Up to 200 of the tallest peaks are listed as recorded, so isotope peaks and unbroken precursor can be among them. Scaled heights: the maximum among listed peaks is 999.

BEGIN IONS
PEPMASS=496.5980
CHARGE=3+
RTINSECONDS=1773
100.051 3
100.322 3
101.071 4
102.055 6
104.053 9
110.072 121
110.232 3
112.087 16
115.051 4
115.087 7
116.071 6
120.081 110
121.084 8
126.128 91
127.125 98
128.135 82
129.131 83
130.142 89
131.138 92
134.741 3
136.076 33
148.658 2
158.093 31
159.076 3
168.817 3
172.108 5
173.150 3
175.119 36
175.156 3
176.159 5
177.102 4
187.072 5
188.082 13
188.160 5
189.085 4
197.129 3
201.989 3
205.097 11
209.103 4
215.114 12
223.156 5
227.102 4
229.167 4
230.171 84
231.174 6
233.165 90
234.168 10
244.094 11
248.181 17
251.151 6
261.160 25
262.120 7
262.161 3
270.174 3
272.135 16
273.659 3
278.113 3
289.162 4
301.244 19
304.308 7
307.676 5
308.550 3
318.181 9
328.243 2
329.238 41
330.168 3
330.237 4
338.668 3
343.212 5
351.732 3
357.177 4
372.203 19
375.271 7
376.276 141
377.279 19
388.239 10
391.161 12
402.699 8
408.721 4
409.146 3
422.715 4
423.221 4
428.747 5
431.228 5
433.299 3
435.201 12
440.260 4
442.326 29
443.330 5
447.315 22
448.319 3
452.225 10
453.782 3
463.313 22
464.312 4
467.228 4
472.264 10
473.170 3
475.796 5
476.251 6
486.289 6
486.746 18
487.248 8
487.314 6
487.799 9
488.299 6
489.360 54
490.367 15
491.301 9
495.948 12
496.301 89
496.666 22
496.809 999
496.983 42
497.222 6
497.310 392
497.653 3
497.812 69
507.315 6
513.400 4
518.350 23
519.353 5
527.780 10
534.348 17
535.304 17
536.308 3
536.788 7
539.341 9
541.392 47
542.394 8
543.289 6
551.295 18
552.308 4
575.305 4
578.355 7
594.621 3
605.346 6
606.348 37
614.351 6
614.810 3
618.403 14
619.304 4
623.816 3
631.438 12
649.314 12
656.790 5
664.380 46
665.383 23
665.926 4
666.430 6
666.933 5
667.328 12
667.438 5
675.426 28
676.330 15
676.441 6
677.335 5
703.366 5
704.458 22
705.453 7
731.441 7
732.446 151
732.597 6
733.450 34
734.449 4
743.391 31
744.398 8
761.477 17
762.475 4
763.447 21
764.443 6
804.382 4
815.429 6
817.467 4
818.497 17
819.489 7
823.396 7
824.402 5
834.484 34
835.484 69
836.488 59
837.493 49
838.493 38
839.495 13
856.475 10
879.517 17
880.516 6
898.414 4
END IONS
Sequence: (tmt)-C(cam)TQGFMASK(tmt), probability 95%
Mods: a TMT 6/10/11-plex tag on the N-terminus, carbamidomethylation on C1 and a TMT 6/10/11-plex tag on K9
Formula: C58[13C]8H108N14[15N]2O18S2
Theoretical neutral mass: 1486.7678 Da
Bonds covered: 6 of 8
Source protein: Aa1018 (Vtn, Q7TQ11)
Residues: 28-36
Organism: Rattus norvegicus
Order taken from the database: C1-Q3
Explained peaks: 101.071 [imm(Q)] | 104.053 [imm(M)] | 120.081 [imm(F)] | 121.084 [imm(F) iso1] | 126.128 [tag reporter] | 127.125 [tag reporter] | 128.135 [tag reporter] | 129.131 [tag reporter] | 130.142 [tag reporter] | 131.138 [tag reporter] | 223.156 [y2-H2O²⁺] | 230.171 [tag ion] | 231.174 [tag ion iso1] | 376.276 [y1] | 377.279 [y1 iso1] | 463.313 [y2] | 464.312 [y2 iso1] | 534.348 [y3] | 619.304 [b3] | 676.330 [b4] | 677.335 [b4 iso1] | 744.398 [p²⁺] | 823.396 [b5] | 824.402 [b5 iso1]

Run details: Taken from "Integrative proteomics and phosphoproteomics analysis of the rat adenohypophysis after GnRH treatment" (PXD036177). Material from Rattus norvegicus was analysed. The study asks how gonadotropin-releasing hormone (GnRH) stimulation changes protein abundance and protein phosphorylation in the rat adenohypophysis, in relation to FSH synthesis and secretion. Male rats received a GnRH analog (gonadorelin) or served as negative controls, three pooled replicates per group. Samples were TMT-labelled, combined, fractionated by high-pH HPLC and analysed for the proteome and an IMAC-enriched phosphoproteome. The sample: material: adenohypophysis; multiplexed conditions: negative control and GnRH (gonadorelin) treated. Proteolysis: trypsin. MS instrument: Q Exactive HF | fragmentation: HCD.